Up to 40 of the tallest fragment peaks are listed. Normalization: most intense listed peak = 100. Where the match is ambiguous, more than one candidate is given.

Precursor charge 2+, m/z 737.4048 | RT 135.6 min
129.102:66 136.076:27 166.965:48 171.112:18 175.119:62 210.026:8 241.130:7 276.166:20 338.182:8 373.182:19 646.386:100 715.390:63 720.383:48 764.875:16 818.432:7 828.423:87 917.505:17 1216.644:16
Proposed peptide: TRDAIVGDLSGLTR [0.99]
Chemical formula: C61H108N20O22; Monoisotopic mass: 1472.7947 Da; Backbone bonds with an ion: 7 of 13; Precursor neutral mass: 1472.795 Da; Order not shown by the fragments: T1-R2, A4-I5, G7-D8, L9-L12
Peaks accounted for:
| m/z | ion |
|---|---|
| 175.119 | y(1) |
| 276.166 | y(2) |
| 646.386 | y(6) |
| 818.432 | y(8) |
| 917.505 | y(9) |
| 1216.644 | y(12) |
| 373.182 | b(3) |
| 828.423 | b(8) |
| 241.130 | b(2)-NH3 |
| 171.112 | GL internal |

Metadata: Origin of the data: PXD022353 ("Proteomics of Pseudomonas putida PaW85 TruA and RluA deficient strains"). In terms of species, the sample is from Pseudomonas putida KT2440. Sample conditions: strain: PaW85 (KT2440 isogenic); material: whole cells; genotype: truA deletion; medium: M9 glucose + casamino acids; time: mid-log phase. Digestion of the proteins employed trypsin. Measured on LTQ Orbitrap XL.